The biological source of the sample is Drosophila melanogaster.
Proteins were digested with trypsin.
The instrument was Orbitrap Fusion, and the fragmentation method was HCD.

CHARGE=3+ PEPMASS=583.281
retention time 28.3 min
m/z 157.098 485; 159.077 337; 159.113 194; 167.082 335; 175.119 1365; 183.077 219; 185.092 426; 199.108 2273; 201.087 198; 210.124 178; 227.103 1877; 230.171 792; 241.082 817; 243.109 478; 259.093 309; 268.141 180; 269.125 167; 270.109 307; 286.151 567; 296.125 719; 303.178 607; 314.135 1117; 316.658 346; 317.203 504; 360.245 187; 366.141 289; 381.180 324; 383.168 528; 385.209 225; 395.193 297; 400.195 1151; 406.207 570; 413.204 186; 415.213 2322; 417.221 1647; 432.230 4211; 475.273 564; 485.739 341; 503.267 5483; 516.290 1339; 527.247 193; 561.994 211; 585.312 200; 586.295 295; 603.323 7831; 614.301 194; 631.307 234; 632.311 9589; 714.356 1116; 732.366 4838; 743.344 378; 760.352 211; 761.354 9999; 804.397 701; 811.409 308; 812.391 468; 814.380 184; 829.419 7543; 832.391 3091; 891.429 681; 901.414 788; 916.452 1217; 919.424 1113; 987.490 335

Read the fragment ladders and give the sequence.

With a charge of 3+, the precursor at m/z 583.281 amounts to 1746.821 Da as a neutral molecule.

y series, C-terminal end first, starting from the mass of water plus a proton (19.018):
y1 175.119: +156.101 = R
y2 303.178: +128.059 = Q
y3 417.221: +114.043 = N
y4 516.290: +99.069 = V
y5 603.323: +87.033 = S
y6 732.366: +129.043 = E
y7 829.419: +97.053 = P
y8 916.452: +87.033 = S
y9 987.490: +71.038 = A
What remains between the final y ion and the whole peptide (MH+)? 760.34 = a gap of unknown composition

b ions, from the N-terminus, starting at a proton (1.007):
b1 317.203: +316.196 = S with the terminal +229.16
b2 432.230: +115.027 = D
b3 503.267: +71.037 = A
b4 632.311: +129.044 = E
b5 761.354: +129.043 = E
b6 832.391: +71.037 = A
b7 919.424: +87.033 = S

(+229.16)-SDAEEASPESVNQR is the matched peptide, and its calculated mass is 1746.822 Da.

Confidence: near certain
Ion assignments:
- int SP-CO, 157.098
- int AS, 159.077
- int SP-H2O, 167.082
- y1, 175.119
- int AE-H2O, 183.077
- int SP, 185.092
- int PE-CO, 199.108
- int AE, 201.087
- int PE, 227.103
- cleaved tag, 230.171
- int EE-H2O, 241.082
- int NQ, 243.109
- int EE, 259.093
- y2-NH3, 286.151
- int SPE-H2O, 296.125
- y2, 303.178
- int SPE, 314.135
- b1, 317.203
- y3-NH3, 400.195
- y7-H2O^2, 406.207
- int PESV, 413.204
- y7^2, 415.213
- y3, 417.221
- b2, 432.230
- a3, 475.273
- y9-NH3^2, 485.739
- b3, 503.267
- y4, 516.290
- int PESVN, 527.247
- y5-H2O, 585.312
- y5-NH3, 586.295
- y5, 603.323
- b4-H2O, 614.301
- b4, 632.311
- y6-H2O, 714.356
- y6, 732.366
- b5-H2O, 743.344
- b5, 761.354
- a6, 804.397
- y7-H2O, 811.409
- y7-NH3, 812.391
- b6-H2O, 814.380
- y7, 829.419
- b6, 832.391
- a7, 891.429
- b7-H2O, 901.414
- y8, 916.452
- b7, 919.424
- y9, 987.490